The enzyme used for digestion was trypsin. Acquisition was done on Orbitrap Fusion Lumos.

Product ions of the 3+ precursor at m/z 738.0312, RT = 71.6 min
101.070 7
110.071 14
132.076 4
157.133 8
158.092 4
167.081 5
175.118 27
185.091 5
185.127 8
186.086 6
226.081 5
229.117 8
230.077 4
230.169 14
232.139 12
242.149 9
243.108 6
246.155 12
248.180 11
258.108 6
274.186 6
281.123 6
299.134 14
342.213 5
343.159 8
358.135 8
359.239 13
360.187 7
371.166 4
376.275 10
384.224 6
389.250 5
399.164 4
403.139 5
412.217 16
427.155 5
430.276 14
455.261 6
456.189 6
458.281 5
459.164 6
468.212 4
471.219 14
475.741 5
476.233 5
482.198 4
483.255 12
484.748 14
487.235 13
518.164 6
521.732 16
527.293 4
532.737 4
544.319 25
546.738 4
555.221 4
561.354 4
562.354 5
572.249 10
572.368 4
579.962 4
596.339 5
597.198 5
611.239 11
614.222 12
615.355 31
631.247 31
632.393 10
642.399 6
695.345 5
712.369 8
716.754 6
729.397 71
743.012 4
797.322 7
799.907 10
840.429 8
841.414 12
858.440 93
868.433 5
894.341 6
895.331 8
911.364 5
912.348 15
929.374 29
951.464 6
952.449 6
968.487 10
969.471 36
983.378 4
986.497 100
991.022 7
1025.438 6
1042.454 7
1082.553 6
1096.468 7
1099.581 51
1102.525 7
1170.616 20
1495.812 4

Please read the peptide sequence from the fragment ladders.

A precursor at m/z 738.0312 with charge 3+ means a neutral mass of 2211.072 Da.

The y series goes from the C-terminus, and its starting value is water plus a proton (19.018):
y1 175.118: +156.100 = R
y2 246.155: +71.037 = A
y3 359.239: +113.084 = L/I
y4 430.276: +71.037 = A
y5 544.319: +114.043 = N
y6 615.355: +71.036 = A
y7 729.397: +114.042 = N
y8 858.440: +129.043 = E
y9 986.497: +128.057 = Q
y10 1099.581: +113.084 = L/I
y11 1170.616: +71.035 = A
From the final y ion to the full peptide (MH+): 1041.46 = a gap (residues unknown)

For the b series, read from the N-terminus and start from a proton (1.007):
b2 229.117: +228.110 = a mass that would fit D + L/I, or E + V, or M + P
b3 343.159: +114.042 = N
b4 471.219: +128.060 = Q
b5 631.247: +160.028 = C(+57.02)
b 929.374: +298.127 = a gap (residues unknown)
b 1042.454: +113.080 = L/I

Reading, N- to C-terminus: [gap 228.110]NQC[Carbamidomethyl][gap 298.127]LALQENANALAR (unresolved stretches are given as masses). Mass does not tell L from I, so L stands for either.

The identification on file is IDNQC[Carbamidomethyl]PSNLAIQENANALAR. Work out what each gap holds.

- ID: calculated 228.111, observed 228.110
- PSN: calculated 298.128, observed 298.127
Calculated mass 2211.070 Da; observed 2211.072 Da.

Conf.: 0.99
Peak identities:
986.50 → y9
858.44 → y8
729.40 → y7
1099.58 → y10
969.47 → y9-NH3
615.36 → y6
631.25 → b5
929.37 → b8
175.12 → y1
544.32 → y5
1170.62 → y11
412.22 → int. PSNL
912.35 → b8-NH3
430.28 → y4
471.22 → b4
484.75 → y9-H2O++
299.13 → int. PSN
359.24 → y3
614.22 → b5-NH3
483.26 → int. PSNLA
246.16 → y2
841.41 → y8-NH3
968.49 → y9-H2O
242.15 → int. IQ
358.14 → int. DNQ
185.13 → int. LA
157.13 → int. LA-CO
343.16 → b3
712.37 → y7-NH3
229.12 → b2
840.43 → y8-H2O
797.32 → b7-H2O
1042.45 → b9
101.07 → Imm-Q
1096.47 → b10-NH3
1082.55 → y10-NH3
518.16 → int. DNQC[Carbamidomethyl]
186.09 → int. NA
243.11 → int. NQ
459.16 → int. C[Carbamidomethyl]PSN
258.11 → int. QE
1025.44 → b9-NH3
281.12 → int. PSN-H2O
403.14 → int. NQC[Carbamidomethyl]
342.21 → y3-NH3
185.09 → int. PS
911.36 → b8-H2O
167.08 → int. PS-H2O
596.34 → int. PSNLAI
371.17 → int. NANA
158.09 → y1-NH3
527.29 → y5-NH3
230.08 → int. DN